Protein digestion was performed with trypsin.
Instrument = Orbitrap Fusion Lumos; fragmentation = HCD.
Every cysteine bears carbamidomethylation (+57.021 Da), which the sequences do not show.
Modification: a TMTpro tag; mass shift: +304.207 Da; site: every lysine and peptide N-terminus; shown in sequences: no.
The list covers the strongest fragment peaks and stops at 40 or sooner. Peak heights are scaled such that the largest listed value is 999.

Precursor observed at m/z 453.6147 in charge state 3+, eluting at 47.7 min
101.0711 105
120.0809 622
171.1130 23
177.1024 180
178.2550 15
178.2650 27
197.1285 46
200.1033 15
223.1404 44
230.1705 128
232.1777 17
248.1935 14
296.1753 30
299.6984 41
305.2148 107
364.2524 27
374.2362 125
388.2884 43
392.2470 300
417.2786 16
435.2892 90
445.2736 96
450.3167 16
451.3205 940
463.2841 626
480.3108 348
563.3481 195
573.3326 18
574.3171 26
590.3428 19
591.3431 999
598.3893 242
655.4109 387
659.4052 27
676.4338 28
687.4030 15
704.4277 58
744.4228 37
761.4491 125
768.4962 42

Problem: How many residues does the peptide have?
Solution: A total of 7 residues.

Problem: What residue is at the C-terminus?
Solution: Lysine (K).

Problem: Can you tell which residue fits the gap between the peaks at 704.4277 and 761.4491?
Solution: The observed gap, 57.0214, agrees with the residue mass of glycine (G), 57.0215.

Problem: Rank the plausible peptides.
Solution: SAQLGFK (confident)

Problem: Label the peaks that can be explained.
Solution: 101.0711 [imm Q]; 120.0809 [imm F]; 171.1130 [internal-LG]; 200.1033 [internal-AQ]; 299.6984 [y2^2]; 305.2148 [intact tag]; 364.2524 [a1]; 392.2470 [b1]; 435.2892 [a2]; 445.2736 [b2-18]; 451.3205 [y1]; 463.2841 [b2]; 563.3481 [a3]; 573.3326 [b3-18]; 574.3171 [b3-17]; 591.3431 [b3]; 598.3893 [y2]; 655.4109 [y3]; 676.4338 [a4]; 687.4030 [b4-17]; 704.4277 [b4]; 744.4228 [b5-17]; 761.4491 [b5]; 768.4962 [y4]

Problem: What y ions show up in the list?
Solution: y1, y2, y3 and y4.

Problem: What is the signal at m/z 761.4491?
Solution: The signal at m/z 761.4491 corresponds to b5, namely the first 5 residues (SAQLG), charge 1+.

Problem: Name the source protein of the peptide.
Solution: Dihydrolipoyl dehydrogenase, mitochondrial (Dld, O08749), residues 60 to 66.